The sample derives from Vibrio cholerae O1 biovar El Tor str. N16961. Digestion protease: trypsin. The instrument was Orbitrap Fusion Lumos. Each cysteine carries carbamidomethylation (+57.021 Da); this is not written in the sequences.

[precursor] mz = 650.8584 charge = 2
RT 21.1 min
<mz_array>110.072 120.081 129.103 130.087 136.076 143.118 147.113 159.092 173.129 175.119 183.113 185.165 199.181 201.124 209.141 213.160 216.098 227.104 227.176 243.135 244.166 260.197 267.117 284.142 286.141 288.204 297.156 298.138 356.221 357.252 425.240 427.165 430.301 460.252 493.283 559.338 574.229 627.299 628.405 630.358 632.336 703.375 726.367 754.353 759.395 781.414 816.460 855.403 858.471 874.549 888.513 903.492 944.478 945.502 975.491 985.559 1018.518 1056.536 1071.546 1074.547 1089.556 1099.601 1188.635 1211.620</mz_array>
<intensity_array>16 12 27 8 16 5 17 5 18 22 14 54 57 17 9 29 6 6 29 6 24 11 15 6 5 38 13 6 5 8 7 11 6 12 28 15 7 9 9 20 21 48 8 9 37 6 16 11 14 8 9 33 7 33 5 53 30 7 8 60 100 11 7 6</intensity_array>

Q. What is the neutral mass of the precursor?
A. 1299.702 Da; that is (m/z − 1.00728) times 2.

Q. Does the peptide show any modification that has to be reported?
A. The answer is no.

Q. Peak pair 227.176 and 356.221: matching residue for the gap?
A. For a gap of 129.045, the match is glutamate (E), with residue mass 129.043.

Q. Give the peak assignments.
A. 175.119 = y1; 288.204 = y2; 460.252 = y4; 630.358 = y6; 759.395 = y7; 858.471 = y8; 945.502 = y9; 1074.547 = y10; 227.176 = b2; 356.221 = b3; 1056.536 = y10-H2O; 425.240 = b4-H2O; 199.181 = a2; 286.141 = internal-GDL

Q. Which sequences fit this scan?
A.
#1 LIESVEAVGDLR (99%)

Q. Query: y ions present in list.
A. y1, y2, y4, y6, y7, y8, y9 and y10.

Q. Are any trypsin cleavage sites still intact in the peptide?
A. None present.